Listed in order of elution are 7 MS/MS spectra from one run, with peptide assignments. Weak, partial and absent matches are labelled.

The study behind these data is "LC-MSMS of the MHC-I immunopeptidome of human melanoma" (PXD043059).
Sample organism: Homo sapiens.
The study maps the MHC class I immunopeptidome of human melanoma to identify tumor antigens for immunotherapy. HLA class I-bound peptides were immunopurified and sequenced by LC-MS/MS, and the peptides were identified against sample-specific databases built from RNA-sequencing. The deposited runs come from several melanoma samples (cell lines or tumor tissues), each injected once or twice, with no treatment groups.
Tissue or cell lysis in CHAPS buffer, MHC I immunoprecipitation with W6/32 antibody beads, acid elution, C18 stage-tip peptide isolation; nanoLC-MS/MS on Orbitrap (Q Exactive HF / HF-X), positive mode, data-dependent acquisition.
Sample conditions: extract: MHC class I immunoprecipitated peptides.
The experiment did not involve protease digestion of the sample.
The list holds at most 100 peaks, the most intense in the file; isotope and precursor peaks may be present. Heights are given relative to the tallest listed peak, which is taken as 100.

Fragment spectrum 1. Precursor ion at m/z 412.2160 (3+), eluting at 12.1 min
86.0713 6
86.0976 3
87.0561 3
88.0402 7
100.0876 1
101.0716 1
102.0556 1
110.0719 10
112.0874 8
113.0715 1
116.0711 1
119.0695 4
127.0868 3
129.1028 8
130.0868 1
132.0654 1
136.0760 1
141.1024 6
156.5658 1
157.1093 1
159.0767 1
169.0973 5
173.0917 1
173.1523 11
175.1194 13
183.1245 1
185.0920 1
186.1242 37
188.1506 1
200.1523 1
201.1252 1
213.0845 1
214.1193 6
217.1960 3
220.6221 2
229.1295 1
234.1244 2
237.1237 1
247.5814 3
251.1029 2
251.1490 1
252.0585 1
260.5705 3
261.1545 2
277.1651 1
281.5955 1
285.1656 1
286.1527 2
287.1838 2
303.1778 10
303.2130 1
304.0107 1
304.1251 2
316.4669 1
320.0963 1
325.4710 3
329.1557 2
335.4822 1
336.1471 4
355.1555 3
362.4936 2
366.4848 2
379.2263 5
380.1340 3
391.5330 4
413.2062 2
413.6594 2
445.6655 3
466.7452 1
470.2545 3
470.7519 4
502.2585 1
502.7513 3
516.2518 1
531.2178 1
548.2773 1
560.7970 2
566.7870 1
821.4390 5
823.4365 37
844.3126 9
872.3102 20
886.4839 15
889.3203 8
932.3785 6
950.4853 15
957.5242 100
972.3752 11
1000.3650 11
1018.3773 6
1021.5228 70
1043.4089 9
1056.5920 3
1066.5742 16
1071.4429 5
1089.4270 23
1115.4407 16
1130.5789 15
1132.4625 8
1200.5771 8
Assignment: NVAEM(+15.99)TGRKGR
ID confidence: likely
Peak labels:
y9-CH4SO 957.5242
y9 1021.5228
a2 186.1242
y8 950.4853
y8-CH4SO 886.4839
y1 175.1194
immonium R-NH3 112.0874
b2 214.1193
y7 821.4390
y9-NH3++ 502.7513
a1 87.0561
y10-CH4SO 1056.5920
y10++ 560.7970
y5++ 287.1838
y8-H2O++ 466.7452
y1-H2O 157.1093
immonium E 102.0556
b9++ 502.2585

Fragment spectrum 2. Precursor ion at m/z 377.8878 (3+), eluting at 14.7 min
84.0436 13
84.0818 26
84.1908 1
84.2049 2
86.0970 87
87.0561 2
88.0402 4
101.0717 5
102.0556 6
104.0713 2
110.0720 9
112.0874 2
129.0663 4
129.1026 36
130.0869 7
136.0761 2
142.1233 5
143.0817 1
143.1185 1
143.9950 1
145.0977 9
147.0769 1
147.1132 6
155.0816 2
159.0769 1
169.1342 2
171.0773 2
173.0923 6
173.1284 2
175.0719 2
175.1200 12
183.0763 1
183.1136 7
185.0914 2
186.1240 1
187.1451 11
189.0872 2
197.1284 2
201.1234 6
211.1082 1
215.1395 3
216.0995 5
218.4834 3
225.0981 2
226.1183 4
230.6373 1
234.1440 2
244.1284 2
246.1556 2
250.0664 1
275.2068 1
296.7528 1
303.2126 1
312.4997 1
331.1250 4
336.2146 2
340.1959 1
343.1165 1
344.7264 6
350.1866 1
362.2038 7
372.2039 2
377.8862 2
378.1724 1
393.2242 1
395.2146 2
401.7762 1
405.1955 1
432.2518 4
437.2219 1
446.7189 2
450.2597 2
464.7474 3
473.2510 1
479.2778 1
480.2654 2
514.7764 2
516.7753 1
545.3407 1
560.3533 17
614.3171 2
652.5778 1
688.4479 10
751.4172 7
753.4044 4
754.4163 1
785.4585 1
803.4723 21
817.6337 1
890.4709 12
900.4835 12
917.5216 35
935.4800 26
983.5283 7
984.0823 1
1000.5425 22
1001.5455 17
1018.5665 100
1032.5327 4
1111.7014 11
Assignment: ITNDKGRLSK
ID confidence: confident
Bond coverage: 8 of 9 | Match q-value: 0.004 | Residues the ladder does not order: G6-R7
Peak labels:
y9 1018.5665
immonium L/I 86.0970
y1-H2O 129.1026
y8 917.5216
immonium K-NH3 84.0818
y9-H2O 1000.5425
y7 803.4723
y9-H2O iso1 1001.5455
y5 560.3533
y8-NH3 900.4835
a2 187.1451
y6 688.4479
LS-H2O internal 183.1136
y1-NH3 130.0869
y6++ 344.7264
y1 147.1132
LS internal 201.1234
TN internal 216.0995
immonium D 88.0402
TND internal 331.1250
b2 215.1395
prec+++ 377.8862
immonium R-NH3 112.0874
b2-H2O 197.1284
y6-NH3++ 336.2146
y2 234.1440
LS-CO internal 173.1284
immonium N 87.0561
DK internal 244.1284
y8-H2O++ 450.2597
y7-H2O 785.4585
b7++ 393.2242
KG internal 186.1240
y9+++ 340.1959

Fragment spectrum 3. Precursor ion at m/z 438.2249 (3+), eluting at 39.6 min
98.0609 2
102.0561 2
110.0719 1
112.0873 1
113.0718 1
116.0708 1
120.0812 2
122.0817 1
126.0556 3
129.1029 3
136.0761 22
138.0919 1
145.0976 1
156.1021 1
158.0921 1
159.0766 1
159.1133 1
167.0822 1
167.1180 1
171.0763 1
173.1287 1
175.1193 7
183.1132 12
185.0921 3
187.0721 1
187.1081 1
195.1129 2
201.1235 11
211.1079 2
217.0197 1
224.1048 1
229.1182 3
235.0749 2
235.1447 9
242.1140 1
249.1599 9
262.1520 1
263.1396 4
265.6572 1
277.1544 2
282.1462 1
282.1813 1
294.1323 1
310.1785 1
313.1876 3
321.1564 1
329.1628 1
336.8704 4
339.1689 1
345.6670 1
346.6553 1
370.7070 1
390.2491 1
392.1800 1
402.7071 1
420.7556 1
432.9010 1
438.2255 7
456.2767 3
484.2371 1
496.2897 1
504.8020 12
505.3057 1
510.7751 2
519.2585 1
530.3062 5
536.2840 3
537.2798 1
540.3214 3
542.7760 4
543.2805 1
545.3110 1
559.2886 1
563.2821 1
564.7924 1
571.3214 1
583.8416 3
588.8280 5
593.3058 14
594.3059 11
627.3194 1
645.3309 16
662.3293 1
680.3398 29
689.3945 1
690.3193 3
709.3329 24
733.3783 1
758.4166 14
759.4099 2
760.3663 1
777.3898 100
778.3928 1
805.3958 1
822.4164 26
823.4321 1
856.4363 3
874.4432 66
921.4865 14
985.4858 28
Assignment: unknown

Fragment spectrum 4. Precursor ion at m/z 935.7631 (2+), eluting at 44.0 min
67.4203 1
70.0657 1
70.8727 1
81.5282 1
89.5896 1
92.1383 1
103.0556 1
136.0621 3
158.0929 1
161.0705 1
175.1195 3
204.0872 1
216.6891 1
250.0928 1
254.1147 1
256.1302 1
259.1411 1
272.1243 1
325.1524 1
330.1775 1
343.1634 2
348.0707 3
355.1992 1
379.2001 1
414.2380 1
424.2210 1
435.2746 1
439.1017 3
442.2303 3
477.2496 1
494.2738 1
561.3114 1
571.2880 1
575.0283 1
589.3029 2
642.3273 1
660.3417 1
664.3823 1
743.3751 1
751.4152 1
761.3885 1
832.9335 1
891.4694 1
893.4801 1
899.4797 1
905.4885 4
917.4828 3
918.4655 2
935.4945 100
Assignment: unidentified

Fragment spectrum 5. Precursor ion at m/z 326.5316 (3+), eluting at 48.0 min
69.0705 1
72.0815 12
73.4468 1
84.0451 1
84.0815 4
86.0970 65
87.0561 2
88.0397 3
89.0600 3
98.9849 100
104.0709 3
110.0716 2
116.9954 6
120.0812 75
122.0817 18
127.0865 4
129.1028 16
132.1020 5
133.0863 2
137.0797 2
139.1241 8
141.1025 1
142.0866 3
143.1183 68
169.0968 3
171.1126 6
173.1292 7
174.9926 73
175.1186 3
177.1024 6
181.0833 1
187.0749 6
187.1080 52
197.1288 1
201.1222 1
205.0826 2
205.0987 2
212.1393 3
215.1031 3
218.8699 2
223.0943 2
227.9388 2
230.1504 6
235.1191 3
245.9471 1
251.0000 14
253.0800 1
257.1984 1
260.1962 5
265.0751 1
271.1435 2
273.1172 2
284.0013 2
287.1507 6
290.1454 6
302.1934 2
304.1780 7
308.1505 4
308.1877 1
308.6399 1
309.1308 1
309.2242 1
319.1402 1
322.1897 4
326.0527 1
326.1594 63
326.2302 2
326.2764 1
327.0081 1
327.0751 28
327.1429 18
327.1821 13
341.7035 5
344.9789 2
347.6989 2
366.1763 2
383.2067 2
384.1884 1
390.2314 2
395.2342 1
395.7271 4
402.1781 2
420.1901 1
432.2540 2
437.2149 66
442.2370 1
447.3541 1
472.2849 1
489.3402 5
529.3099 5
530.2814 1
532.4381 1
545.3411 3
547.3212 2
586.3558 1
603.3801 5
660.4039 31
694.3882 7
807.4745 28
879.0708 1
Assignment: GLFGNTKKL
ID confidence: probable
Bond coverage: 6 of 8 | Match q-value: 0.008 | Species: Homo sapiens | Residues the ladder does not order: G1-L2, T6-K7
Peak labels:
immonium F 120.0812
a2 143.1183
immonium L/I 86.0970
y6 660.4039
y7 807.4745
b2 171.1126
y5 603.3801
y2 260.1962
y1 132.1020
y4 489.3402
immonium K-NH3 84.0815
y7-NH3++ 395.7271
y6-NH3++ 322.1897
GNT internal 273.1172
y5++ 302.1934
immonium N 87.0561
FGNT internal 420.1901
y5-NH3 586.3558
NTKK internal 472.2849
FGN internal 319.1402
y7-H2O++ 395.2342

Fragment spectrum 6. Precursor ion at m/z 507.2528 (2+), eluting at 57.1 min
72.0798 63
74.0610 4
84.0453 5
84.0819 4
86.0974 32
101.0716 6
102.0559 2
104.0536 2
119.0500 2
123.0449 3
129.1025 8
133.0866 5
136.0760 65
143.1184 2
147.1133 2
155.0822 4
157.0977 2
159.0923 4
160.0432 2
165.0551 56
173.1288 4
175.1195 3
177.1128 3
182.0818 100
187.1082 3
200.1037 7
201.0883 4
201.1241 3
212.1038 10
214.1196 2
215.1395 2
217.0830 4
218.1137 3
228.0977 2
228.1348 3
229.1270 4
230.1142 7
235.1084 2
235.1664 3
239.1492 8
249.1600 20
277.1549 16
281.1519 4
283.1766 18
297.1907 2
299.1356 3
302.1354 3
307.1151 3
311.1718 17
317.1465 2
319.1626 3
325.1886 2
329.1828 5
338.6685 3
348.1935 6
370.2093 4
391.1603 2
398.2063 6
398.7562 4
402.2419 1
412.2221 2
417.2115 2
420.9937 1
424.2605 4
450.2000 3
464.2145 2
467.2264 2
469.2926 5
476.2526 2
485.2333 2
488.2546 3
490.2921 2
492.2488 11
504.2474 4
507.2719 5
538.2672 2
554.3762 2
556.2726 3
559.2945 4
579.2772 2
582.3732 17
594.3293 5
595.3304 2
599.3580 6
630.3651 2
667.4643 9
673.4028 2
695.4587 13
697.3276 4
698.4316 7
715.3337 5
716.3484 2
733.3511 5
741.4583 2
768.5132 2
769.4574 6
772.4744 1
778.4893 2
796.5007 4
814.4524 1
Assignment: none found

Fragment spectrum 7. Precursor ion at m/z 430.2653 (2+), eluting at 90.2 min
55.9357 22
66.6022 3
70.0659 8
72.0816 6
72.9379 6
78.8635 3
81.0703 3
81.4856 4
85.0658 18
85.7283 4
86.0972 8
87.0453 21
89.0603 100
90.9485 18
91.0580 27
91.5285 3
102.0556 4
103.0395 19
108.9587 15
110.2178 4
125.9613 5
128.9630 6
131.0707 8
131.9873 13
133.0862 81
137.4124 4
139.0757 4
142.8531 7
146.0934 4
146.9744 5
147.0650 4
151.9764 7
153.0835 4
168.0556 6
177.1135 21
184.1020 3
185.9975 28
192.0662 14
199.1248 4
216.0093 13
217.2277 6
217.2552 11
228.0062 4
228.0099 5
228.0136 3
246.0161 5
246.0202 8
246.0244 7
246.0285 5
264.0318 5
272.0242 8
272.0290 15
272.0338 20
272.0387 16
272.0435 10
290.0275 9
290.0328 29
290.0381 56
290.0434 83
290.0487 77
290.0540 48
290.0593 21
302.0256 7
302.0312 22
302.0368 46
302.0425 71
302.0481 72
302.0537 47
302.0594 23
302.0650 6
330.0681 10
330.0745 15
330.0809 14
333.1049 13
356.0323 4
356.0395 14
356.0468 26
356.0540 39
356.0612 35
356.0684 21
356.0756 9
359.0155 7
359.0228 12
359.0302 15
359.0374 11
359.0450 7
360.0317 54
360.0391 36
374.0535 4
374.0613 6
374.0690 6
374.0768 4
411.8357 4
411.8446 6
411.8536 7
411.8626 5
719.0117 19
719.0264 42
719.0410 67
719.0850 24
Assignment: no reliable match